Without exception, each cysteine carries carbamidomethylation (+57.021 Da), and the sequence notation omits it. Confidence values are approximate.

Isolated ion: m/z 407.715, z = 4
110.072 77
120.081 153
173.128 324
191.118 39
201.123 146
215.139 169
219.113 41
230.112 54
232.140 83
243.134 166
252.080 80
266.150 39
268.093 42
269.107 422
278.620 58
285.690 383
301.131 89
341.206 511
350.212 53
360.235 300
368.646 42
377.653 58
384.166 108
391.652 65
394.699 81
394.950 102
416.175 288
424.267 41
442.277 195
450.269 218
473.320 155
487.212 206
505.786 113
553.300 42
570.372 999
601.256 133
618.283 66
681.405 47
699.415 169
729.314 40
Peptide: MHFANQSIEPLGRK
ID confidence: 99%
Chemical formula: C71H114N22O20S; Explained intensity: 83%; Backbone bonds with an ion: 9 of 13; Source protein: Cilia- and flagella-associated protein 36 (CFAP36, Q96G28); Position in protein: 217-230; Order taken from the database: M1-H2, S7-I8, G12-K14
Ions assigned: 360.235 is y3 | 473.320 is y4 | 570.372 is y5 | 285.690 is y5(2+) | 699.415 is y6 | 350.212 is y6(2+) | 450.269 is y8(2+) | 269.107 is b2 | 416.175 is b3 | 487.212 is b4 | 601.256 is b5 | 301.131 is b5(2+) | 729.314 is b6 | 681.405 is y6-18 | 341.206 is y6-18(2+) | 505.786 is y9-17(2+) | 173.128 is internal-SI-28 | 191.118 is internal-FA-28 | 201.123 is internal-SI | 215.139 is internal-IE-28 | 219.113 is internal-FA | 243.134 is internal-IE | 424.267 is internal-PLGR | 110.072 is H immonium | 120.081 is F immonium

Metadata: Species of origin: Homo sapiens. Digestion of the proteins employed trypsin. MS/MS fragmentation: HCD.